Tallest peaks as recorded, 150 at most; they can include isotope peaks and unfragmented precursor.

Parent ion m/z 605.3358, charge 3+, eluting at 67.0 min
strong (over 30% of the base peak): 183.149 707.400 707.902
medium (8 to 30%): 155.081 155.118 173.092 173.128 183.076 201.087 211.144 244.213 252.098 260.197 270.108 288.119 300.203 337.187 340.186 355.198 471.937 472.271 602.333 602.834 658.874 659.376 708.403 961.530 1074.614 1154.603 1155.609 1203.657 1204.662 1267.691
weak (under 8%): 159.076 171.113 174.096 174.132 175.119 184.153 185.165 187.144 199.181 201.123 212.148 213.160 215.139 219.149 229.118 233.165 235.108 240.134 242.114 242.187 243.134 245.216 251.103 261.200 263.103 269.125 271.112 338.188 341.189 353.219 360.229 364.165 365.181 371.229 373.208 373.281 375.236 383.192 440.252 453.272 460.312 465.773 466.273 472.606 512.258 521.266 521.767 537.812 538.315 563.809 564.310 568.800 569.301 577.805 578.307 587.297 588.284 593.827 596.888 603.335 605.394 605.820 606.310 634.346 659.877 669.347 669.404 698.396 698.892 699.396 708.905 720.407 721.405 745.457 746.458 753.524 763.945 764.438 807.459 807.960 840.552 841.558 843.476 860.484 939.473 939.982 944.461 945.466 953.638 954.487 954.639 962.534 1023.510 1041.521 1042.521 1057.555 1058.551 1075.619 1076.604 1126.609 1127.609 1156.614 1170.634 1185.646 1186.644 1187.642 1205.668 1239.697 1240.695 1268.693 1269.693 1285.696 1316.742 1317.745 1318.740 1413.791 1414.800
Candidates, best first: {"EASIPIELTDRESLLK": "very strong, 99%"}
Monoisotopic mass: 1812.9833 Da; Mass error: +1.3 ppm; Bond coverage: 12 of 15; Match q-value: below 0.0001; Source protein: T-complex protein 1 subunit delta (EHI_114120, C4M419); Residues: 142-157; Precursor neutral mass: 1812.986 Da
Assigned peaks:
- 260.20: y2
- 373.28: y3
- 187.14: y3++
- 460.31: y4
- 745.46: y6
- 860.48: y7
- 961.53: y8
- 1074.61: y9
- 537.81: y9++
- 1203.66: y10
- 602.33: y10++
- 1316.74: y11
- 658.87: y11++
- 1413.79: y12
- 707.40: y12++
- 763.95: y13++
- 807.46: y14++
- 201.09: b2
- 288.12: b3
- 242.19: y2-H2O
- 1185.65: y10-H2O
- 698.40: y12-H2O++
- 183.08: b2-H2O
- 270.11: b3-H2O
- 383.19: b4-H2O
- 173.09: a2
- 159.08: int AS
- 173.13: int SI-CO
- 183.15: int IP-CO
- 201.12: int SI
- 211.14: int IP
- 215.14: int LT
- 243.13: int IE
- 340.19: int PIE
- 453.27: int IPIE
- 669.35: int PIELTD
- 174.10: a2 13C
- 174.13: int SI-CO 13C
- 184.15: int IP-CO 13C
- 212.15: int IP 13C
- 261.20: y2 13C
- 271.11: b3-H2O 13C
- 341.19: int PIE 13C
- 538.32: y9++ 13C
- 602.83: y10++ 13C
- 603.34: y10++ 13C2
- 659.38: y11++ 13C
- 659.88: y11++ 13C2
- 698.89: y12-H2O++ 13C
- 699.40: y12-H2O++ 13C2
- 707.90: y12++ 13C
- 708.40: y12++ 13C2
- 708.91: y12++ 13C3
- 746.46: y6 13C
- 807.96: y14++ 13C
- 962.53: y8 13C
- 1075.62: y9 13C
- 1186.64: y10-H2O 13C
- 1187.64: y10-H2O 13C2
- 1204.66: y10 13C
- 1205.67: y10 13C2
- 1317.75: y11 13C
- 1318.74: y11 13C2
- 1414.80: y12 13C
Likely interfering peptide: EKLSPVLAILK [z=2] - b3 371.23, y7 753.52, y8 840.55, y9 953.64

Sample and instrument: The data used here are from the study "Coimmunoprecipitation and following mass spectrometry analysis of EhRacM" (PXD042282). Taxon: Entamoeba histolytica HM-1:IMSS. Sample details: strain: HM-1:IMSS; material: trophozoites; genotype: empty vector (pEhEx-HA mock); treatment: DSP crosslinking; medium: BIS medium; extract: anti-HA co-immunoprecipitation eluate. Protease: trypsin. The mass spectrometer was Orbitrap Fusion Lumos.